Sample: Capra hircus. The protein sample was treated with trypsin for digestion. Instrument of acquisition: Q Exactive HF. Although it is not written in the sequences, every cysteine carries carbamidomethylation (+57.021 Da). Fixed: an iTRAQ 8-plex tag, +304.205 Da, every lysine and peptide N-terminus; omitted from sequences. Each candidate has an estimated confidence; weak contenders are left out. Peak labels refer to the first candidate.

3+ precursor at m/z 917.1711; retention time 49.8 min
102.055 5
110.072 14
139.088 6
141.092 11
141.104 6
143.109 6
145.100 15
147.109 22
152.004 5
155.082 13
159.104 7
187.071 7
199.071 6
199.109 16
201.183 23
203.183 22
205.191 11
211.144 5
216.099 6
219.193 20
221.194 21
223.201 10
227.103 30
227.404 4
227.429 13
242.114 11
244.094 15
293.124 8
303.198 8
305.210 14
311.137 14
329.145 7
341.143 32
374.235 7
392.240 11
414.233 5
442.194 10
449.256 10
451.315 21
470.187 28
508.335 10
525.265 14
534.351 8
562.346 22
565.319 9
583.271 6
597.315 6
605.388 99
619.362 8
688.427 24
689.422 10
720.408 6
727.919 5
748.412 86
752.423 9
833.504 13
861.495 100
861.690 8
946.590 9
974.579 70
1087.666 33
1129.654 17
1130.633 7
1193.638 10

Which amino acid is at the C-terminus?
The residue is lysine (K).

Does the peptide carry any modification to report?
Yes, oxidation on M18.

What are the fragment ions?
451.315 y1 +K
508.335 y2 +G
605.388 y3 +P
303.198 y3^2
752.423 y4 +M[Oxidation]
1193.638 y9
392.240 b1 +S
449.256 b2 +G
562.346 b3 +L
619.362 b4 +G
748.412 b5 +E
861.495 b6 +L
974.579 b7 +I
1087.666 b8 +L
688.427 y4-CH4SO
534.351 a3
155.082 internal-PG
187.071 internal-GE
211.144 internal-LP
227.103 internal-PE
329.145 internal-PGSS
341.143 internal-PEN
470.187 internal-PENE
102.055 imm(E)
305.210 cleaved tag

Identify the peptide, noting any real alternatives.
{"SGLGELILPENEPGSSIM[Oxidation]PGK": "99%"}

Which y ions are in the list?
y1, y2, y3, y4 and y9.